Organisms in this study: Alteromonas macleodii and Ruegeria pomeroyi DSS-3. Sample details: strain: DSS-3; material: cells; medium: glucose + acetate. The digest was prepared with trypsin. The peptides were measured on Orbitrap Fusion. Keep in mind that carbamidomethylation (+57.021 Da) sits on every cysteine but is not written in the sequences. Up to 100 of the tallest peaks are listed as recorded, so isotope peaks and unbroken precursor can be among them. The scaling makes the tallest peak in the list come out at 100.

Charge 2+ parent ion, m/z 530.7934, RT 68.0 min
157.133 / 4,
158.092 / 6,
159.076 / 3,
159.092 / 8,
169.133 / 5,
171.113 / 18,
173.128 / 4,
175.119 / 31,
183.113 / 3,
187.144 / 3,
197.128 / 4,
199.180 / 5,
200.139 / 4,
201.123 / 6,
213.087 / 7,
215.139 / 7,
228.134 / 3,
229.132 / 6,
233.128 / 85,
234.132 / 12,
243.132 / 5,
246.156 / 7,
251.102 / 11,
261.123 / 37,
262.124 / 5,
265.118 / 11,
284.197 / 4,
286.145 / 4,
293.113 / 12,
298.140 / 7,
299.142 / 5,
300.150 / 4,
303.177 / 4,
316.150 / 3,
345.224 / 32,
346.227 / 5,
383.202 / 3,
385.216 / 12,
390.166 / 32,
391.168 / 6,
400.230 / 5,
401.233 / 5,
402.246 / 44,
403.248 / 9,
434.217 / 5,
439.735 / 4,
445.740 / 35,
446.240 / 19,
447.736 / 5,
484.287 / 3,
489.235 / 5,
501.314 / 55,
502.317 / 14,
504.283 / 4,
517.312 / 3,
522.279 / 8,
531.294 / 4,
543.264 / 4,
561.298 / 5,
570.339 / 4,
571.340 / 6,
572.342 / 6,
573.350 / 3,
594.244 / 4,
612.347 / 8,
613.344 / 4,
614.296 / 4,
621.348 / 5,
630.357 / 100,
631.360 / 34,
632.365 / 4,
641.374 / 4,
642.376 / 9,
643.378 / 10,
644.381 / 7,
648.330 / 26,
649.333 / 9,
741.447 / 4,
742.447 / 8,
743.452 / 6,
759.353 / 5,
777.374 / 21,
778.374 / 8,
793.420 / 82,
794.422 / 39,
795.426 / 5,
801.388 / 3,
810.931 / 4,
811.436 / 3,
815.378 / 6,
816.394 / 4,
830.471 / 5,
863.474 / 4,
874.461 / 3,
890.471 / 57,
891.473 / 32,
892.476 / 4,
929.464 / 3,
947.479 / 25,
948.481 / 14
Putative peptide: GIPYEVGVAR (99%)
PTMs: none; Cleavages seen: 8 of 9; Order not fixed by the main ion series: G1-I2
Peak labels: y1 (175.119) | y2 (246.156) | y3 (345.224) | y4 (402.246) | y5 (501.314) | y6 (630.357) | y7 (793.420) | y8 (890.471) | y8^2 (445.740) | b2 (171.113) | y1-NH3 (158.092) | y2-NH3 (229.132) | y4-NH3 (385.216) | y5-NH3 (484.287) | y6-H2O (612.347) | prec-NH3^2 (522.279) | int(GVA) (228.134) | int(PY-CO) (233.128) | int(PY) (261.123) | int(YE-CO) (265.118) | int(YE) (293.113) | int(PYE) (390.166) | int(PYEV) (489.235) | int(PY-CO) 13C (234.132) | int(PY) 13C (262.124) | y3 13C (346.227) | int(PYE) 13C (391.168) | y4 13C (403.248) | y8^2 13C (446.240) | y5 13C (502.317) | y6 13C (631.360) | y6 13C2 (632.365) | y7 13C (794.422) | y7 13C2 (795.426) | y8 13C (891.473) | y8 13C2 (892.476)
Further peaks fit a co-eluting peptide: IGLESTDLRG (2+), giving b3 (284.197) | y5 (561.298) | y6 (648.330) | y7 (777.374) | y9 (947.479)